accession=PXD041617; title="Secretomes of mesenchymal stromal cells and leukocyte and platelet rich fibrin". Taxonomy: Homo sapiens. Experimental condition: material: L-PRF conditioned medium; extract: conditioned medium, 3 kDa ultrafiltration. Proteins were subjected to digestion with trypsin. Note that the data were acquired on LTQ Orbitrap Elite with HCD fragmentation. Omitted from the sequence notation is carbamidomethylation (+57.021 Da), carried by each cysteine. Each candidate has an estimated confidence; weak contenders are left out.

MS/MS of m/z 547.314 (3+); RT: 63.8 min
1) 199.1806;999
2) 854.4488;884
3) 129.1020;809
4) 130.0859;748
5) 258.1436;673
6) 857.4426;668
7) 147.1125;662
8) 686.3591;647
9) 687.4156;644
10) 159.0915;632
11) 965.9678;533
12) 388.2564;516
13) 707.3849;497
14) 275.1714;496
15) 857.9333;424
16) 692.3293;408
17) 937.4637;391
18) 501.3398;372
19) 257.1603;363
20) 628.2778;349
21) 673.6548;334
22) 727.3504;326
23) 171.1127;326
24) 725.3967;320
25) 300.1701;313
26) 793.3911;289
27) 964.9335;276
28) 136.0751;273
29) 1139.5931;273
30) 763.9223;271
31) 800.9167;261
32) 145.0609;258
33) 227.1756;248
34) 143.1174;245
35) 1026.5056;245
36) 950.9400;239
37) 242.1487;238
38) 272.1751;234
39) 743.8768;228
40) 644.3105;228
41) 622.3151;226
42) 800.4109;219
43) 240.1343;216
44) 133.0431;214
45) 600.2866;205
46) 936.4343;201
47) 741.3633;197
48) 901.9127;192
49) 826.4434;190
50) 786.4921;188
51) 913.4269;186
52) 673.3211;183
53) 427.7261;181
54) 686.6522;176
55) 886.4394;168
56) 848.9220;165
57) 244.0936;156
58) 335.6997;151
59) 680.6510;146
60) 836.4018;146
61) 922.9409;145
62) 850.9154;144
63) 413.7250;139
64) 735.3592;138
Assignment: LLNRNNEVWLIQK
Match confidence: 99%
Competing matches: none in contention
PTMs: none
Calculated mass: 1638.9206 Da
Bonds covered: 9 of 12
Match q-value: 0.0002
Observed mass: 1638.920 Da
Annotation: 199.1806 -> a(2), 854.4488 -> b(7), 129.1020 -> y(1)-H2O, 130.0859 -> y(1)-NH3, 258.1436 -> y(2)-NH3, 147.1125 -> y(1), 687.4156 -> y(5), 159.0915 -> imm(W), 388.2564 -> y(3), 707.3849 -> y(11)++, 275.1714 -> y(2), 501.3398 -> y(4), 257.1603 -> y(2)-H2O, 725.3967 -> b(6), 300.1701 -> internal WL, 1139.5931 -> b(9), 763.9223 -> y(12)++, 227.1756 -> b(2), 242.1487 -> internal IQ, 272.1751 -> internal WL-CO, 786.4921 -> y(6), 427.7261 -> b(7)++, 244.0936 -> internal NE, 335.6997 -> y(5)-NH3++